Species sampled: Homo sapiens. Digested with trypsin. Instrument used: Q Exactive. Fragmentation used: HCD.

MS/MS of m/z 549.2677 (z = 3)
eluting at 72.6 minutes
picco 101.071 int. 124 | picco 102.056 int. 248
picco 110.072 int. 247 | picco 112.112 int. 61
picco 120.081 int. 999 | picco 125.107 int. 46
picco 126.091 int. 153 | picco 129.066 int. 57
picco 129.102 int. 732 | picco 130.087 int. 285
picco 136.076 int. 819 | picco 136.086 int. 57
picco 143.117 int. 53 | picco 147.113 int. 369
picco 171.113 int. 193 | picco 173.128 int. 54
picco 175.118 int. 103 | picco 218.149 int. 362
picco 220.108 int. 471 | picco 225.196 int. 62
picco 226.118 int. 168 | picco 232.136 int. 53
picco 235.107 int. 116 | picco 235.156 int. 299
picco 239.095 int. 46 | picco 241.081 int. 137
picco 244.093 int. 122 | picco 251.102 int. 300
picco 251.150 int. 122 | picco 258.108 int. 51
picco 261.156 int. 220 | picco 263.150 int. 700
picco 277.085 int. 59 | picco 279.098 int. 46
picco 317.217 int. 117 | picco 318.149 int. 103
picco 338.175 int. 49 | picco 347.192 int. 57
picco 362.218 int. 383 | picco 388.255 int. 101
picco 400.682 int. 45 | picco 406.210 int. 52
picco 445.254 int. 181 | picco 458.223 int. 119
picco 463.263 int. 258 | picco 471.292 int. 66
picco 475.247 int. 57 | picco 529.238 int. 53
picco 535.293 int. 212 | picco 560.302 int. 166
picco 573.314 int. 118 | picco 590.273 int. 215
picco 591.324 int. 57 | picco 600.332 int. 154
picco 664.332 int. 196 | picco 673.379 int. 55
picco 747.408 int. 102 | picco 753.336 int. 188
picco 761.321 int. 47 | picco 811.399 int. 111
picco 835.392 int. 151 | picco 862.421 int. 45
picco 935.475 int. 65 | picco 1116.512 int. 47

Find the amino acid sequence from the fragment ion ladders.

Precursor neutral mass is 1644.781 Da (m/z 549.2677, charge state 3+).

The y series is read from the C-terminus and starts from water plus a proton (19.018):
y1 147.113: +128.095 = K
y2 218.149: +71.036 = A
y3 317.217: +99.068 = V
y4 388.255: +71.038 = A
y5 535.293: +147.038 = M(+15.99)
y6 664.332: +129.039 = E
y7 811.399: +147.067 = F
Difference between MH+ and the last y ion: 834.39 = a gap, left open

From the N-terminus, the b series, with one proton (1.007) as its origin:
b1 126.091: +125.084 = V with the terminal +26.02
b2 263.150: +137.059 = H
b3 362.218: +99.068 = V
b4 463.263: +101.045 = T
b5 591.324: +128.061 = Q
b7 835.392: +244.068 = a gap (could be D + E, in either order)

Sequence with mass gaps: (+26.02)-VHVTQ[gap 244.068]FEM(+15.99)AVAK.

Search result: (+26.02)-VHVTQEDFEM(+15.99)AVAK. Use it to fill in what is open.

244.068: ED, 244.070 by calculation
Calculated mass 1644.782 Da; observed 1644.781 Da.

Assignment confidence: 90%
Annotation: {"120.08": "immonium F", "129.10": "y1-H2O", "263.15": "b2", "362.22": "b3", "147.11": "y1", "218.15": "y2", "235.16": "a2", "130.09": "y1-NH3", "463.26": "b4", "102.06": "immonium E", "110.07": "immonium H", "535.29": "y5", "664.33": "y6", "171.11": "AV internal", "445.25": "b4-H2O", "600.33": "y6-CH4SO", "126.09": "b1", "835.39": "b7", "101.07": "immonium Q", "458.22": "VTQE internal", "573.31": "b5-H2O", "317.22": "y3", "811.40": "y7", "318.15": "M(+15.99)AV internal", "388.26": "y4", "471.29": "y5-CH4SO", "277.09": "EM(+15.99) internal", "591.32": "b5", "143.12": "AV-CO internal", "232.14": "b4^2+", "258.11": "QE internal"}